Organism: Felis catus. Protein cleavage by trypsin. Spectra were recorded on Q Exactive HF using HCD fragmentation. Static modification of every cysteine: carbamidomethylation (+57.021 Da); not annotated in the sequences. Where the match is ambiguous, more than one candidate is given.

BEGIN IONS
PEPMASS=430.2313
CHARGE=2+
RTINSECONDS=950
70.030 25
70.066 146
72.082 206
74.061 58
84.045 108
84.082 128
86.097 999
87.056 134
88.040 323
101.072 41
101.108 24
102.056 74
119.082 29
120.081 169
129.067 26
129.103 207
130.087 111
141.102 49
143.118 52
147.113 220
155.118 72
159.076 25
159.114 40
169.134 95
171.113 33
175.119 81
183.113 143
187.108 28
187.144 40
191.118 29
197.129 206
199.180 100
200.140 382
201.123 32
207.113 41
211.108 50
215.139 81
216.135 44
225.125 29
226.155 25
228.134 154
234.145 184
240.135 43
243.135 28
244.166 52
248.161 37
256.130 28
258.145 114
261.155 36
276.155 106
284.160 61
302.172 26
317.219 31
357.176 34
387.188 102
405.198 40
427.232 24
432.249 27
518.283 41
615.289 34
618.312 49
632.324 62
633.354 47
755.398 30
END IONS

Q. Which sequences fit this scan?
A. NLNLEEK (0.99)

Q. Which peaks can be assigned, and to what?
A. 86.097 [imm. L/I]; 200.140 [a2]; 147.113 [y1]; 129.103 [y1-H2O]; 228.134 [b2]; 87.056 [a1]; 84.082 [imm. K-NH3]; 258.145 [y2-H2O]; 130.087 [y1-NH3]; 84.045 [imm. E-H2O]; 276.155 [y2]; 387.188 [y3-H2O]; 215.139 [int. LE-CO]; 102.056 [imm. E]; 632.324 [y5]; 211.108 [b2-NH3]; 518.283 [y4]; 405.198 [y3]; 357.176 [int. NLE]; 225.125 [int. LE-H2O]; 243.135 [int. LE]; 101.108 [imm. K]

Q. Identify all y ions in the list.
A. y1, y2, y3, y4 and y5.

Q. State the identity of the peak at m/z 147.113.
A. The peak at m/z 147.113 belongs to y1, i.e. the last residue (K), charge 1+.

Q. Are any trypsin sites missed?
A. There are none.